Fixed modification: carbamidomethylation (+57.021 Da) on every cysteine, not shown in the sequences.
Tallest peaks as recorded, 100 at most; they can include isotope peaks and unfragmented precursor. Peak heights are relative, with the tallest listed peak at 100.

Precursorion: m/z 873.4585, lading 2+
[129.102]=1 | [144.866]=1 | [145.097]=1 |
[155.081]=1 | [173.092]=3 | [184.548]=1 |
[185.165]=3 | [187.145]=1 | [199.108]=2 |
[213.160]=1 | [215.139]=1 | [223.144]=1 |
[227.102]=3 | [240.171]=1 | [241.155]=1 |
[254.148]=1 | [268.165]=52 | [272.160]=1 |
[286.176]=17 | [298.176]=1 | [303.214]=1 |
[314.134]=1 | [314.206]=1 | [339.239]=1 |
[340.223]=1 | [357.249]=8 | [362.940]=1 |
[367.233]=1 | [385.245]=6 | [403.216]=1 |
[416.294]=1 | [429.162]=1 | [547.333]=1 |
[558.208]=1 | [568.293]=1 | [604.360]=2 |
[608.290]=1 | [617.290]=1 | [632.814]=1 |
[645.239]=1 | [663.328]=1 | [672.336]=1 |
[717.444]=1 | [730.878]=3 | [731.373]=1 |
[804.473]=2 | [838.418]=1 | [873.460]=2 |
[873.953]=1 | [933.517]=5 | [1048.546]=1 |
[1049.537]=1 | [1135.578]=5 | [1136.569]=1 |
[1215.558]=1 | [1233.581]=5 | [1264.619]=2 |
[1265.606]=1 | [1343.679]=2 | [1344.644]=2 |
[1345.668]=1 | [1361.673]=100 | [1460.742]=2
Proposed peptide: ATLVPESDESLGMLRK
ID confidence: near certain, 99%
Cleavages seen: 12 of 15; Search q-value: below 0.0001; Order taken from the database: A1-T2, G12-M13, R15-K16
What each peak is: 129.102 (y1-H2O), 145.097 (a2), 155.081 (b2-H2O), 173.092 (b2), 185.165 (int LV-CO), 187.145 (int TL-CO), 199.108 (int PE-CO), 213.160 (int LV), 215.139 (int TL), 227.102 (int PE), 268.165 (b3-H2O), 286.176 (b3), 303.214 (y2), 314.134 (int PES), 314.206 (int TLV), 357.249 (a4), 367.233 (b4-H2O), 385.245 (b4), 416.294 (y3), 429.162 (int PESD), 558.208 (int PESDE), 568.293 (y10++), 604.360 (y5), 632.814 (y11++), 645.239 (int PESDES), 672.336 (y12-H2O++), 717.444 (y6), 730.878 (y13++), 731.373 (y13++ 13C), 804.473 (y7), 873.460 (parent++), 933.517 (y8), 1048.546 (y9), 1135.578 (y10), 1264.619 (y11), 1344.644 (y12-NH3), 1361.673 (y12), 1460.742 (y13)

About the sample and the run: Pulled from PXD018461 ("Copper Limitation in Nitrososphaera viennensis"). The origin of the sample is Nitrososphaera viennensis EN76. Recorded for this sample: strain: EN76; material: cells; treatment: copper limitation (TETA chelator); time: 13 days; extract: TRIzol protein extract. The proteins were cleaved with trypsin. For these measurements the instrument was Q Exactive Plus. Processing: isotope clusters collapsed and converted to charge 1; other peaks left as measured.